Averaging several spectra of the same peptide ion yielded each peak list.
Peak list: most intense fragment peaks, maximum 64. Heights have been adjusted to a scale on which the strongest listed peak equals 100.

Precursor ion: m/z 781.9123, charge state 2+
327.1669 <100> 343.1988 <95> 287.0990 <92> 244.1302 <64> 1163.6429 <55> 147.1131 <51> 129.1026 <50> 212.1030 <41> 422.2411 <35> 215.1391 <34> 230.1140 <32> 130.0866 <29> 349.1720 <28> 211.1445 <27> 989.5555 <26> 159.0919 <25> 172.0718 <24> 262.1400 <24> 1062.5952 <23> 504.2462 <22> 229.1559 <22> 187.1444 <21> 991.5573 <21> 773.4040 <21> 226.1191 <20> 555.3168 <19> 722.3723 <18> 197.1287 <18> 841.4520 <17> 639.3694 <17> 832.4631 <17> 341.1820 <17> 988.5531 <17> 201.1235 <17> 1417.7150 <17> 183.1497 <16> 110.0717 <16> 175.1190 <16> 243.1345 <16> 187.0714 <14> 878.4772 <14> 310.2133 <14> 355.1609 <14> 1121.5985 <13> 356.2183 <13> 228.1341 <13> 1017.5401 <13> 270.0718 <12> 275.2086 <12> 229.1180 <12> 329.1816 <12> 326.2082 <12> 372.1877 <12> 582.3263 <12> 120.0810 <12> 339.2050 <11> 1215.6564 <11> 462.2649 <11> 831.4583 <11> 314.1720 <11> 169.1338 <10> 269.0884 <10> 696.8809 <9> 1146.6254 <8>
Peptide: GNDITALRPYLSDK (high)
Monoisotopic mass: 1561.8100 Da | Backbone bonds with an ion: 10 of 13 | Order taken from the database: G1-N2, P9-L11
Identified fragments:
- y1-H2O, 129.1026
- y1-NH3, 130.0866
- y1, 147.1131
- b2, 172.0718
- y2-H2O, 244.1302
- y2, 262.1400
- b3-H2O, 269.0884
- b3-NH3, 270.0718
- b3, 287.0990
- y3, 349.1720
- y10²⁺, 582.3263
- y6, 722.3723
- p-NH3²⁺, 773.4040
- b8, 841.4520
- y7, 878.4772
- y8, 991.5573
- y9, 1062.5952
- y10-NH3, 1146.6254
- y10, 1163.6429

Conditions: The sample was sourced from Escherichia coli. Fragmentation by HCD.